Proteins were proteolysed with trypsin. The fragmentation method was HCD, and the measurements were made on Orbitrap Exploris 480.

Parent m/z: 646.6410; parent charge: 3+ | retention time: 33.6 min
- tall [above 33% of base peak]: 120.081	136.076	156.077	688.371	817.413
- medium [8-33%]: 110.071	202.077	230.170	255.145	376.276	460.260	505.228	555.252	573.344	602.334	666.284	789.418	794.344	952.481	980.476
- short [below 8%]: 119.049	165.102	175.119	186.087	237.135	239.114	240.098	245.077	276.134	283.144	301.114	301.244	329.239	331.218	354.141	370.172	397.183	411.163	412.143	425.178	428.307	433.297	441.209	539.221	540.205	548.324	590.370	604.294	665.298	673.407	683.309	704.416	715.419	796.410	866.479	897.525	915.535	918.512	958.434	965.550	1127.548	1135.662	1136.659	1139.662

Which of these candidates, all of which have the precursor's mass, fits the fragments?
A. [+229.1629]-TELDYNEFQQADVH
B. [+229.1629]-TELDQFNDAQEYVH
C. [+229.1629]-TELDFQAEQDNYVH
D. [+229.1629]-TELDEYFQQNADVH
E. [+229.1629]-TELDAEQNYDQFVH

Answer: D
How many b and y ions match? 8 for A, 6 for B, 6 for C, 14 for D and 6 for E.

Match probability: 0.99
Annotated peaks:
156.077,y1 +H
255.145,y2 +V
370.172,y3 +D
441.209,y4 +A
555.252,y5 +N
683.309,y6 +Q
958.434,y8 +FQ
331.218,b1 +[+229.1629]-T
460.260,b2 +E
573.344,b3 +L
688.371,b4 +D
817.413,b5 +E
980.476,b6 +Y
1127.548,b7 +F
237.135,y2-H2O
665.298,y6-H2O
666.284,y6-NH3
794.344,y7-NH3
397.183,y7-H2O^2
789.418,a5
952.481,a6
186.087,internal-NA
245.077,internal-DE
276.134,internal-FQ
301.114,internal-NAD
110.071,Imm-H
120.081,Imm-F
136.076,Imm-Y
230.170,cleaved tag